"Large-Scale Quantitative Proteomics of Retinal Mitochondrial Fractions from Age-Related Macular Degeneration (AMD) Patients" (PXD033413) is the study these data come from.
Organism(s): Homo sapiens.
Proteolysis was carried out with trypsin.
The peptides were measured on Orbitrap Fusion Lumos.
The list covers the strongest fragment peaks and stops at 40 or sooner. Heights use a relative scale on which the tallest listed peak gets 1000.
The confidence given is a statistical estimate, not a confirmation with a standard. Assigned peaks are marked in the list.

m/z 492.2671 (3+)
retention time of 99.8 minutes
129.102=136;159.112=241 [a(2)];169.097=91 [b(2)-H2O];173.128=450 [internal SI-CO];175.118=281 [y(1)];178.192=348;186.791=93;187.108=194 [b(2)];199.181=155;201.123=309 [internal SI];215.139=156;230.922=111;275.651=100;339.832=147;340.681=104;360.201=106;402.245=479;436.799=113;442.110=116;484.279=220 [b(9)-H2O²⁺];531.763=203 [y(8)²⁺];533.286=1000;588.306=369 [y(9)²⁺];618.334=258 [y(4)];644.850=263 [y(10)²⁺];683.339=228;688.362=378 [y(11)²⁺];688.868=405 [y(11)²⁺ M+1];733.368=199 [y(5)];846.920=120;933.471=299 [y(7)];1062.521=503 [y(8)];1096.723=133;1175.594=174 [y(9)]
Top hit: VSILESLDKWER
Match confidence: confident, 99%
Runners-up: none close
Share of listed intensity explained: 57% | Backbone bonds with an ion: 8 of 11 | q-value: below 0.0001 | Taxon: Homo sapiens | Observed mass: 1473.779 Da | Order not fixed by the main ion series: S6-L7, K9-E11